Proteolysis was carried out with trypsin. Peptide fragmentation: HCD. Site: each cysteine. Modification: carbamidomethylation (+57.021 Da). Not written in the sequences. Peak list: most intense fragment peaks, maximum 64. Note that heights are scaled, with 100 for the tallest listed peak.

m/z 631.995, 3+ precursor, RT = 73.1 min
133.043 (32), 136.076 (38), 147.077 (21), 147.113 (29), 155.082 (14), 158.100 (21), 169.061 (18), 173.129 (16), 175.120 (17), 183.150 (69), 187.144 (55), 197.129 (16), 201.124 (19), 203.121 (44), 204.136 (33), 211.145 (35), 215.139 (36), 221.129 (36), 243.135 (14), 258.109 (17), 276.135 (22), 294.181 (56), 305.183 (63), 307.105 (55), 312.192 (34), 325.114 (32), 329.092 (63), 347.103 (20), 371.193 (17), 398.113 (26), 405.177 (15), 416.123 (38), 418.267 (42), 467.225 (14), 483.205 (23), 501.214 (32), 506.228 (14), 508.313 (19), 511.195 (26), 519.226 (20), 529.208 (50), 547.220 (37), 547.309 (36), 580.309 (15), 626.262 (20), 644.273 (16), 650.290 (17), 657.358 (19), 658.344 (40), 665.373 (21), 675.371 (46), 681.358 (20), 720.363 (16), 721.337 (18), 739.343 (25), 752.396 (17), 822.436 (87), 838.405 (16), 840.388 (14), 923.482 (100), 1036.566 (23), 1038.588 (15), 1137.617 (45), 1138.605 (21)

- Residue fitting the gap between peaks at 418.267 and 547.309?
  Gap 129.042: glutamate (E), residue mass 129.043.

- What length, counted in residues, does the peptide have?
  17 residues long.

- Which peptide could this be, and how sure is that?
  * EGCSIPITLTFQELTGK (almost certain)

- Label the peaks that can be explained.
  {"y1": 147.113, "y2": 204.136, "y3": 305.183, "y4": 418.267, "y5": 547.309, "y6": 675.371, "y7": 822.436, "y8": 923.482, "y9": 1036.566, "y10": 1137.617, "b3": 347.103, "b5": 547.220, "b6": 644.273, "y4-NH3++": 201.124, "y6-H2O": 657.358, "y6-NH3": 658.344, "y12-H2O++": 665.373, "b2-H2O": 169.061, "b3-H2O": 329.092, "b4-H2O": 416.123, "b5-H2O": 529.208, "b6-H2O": 626.262, "b7-H2O": 739.343, "b8-H2O": 840.388, "a5": 519.226, "internal IP-CO": 183.150, "internal IT-CO": 187.144, "internal IT-H2O": 197.129, "internal IP": 211.145, "internal IT": 215.139, "internal EL": 243.135, "internal QE": 258.109, "internal FQ": 276.135, "internal PIT-H2O": 294.181, "internal PIT": 312.192, "internal QEL": 371.193, "internal FQE": 405.177, "internal TFQE": 506.228, "Imm-C(cam)": 133.043}
Likely interfering peptide: GFPGYMYTDLATIYER (3+, m/z 632.97): y1 175.120, y3 467.225, y4 580.309, y5 681.358, y6 752.396